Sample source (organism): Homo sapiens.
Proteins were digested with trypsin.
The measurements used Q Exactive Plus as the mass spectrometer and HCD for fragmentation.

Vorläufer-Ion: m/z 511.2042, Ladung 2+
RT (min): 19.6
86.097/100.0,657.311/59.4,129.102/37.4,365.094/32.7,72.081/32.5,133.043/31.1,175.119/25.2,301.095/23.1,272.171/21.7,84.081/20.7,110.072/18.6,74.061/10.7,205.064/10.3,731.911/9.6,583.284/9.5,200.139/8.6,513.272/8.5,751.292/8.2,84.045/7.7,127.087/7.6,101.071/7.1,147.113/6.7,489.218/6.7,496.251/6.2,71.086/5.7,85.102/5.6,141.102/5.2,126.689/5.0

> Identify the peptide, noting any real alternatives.
M(ox)GC(cam)PAGC(cam)PR [0.99]

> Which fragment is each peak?
ion	m/z
y1	175.119
y2	272.171
y4	489.218
y6	657.311
b2	205.064
b3	365.094
b3-64	301.095
Imm-C(cam)	133.043

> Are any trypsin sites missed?
Zero missed sites.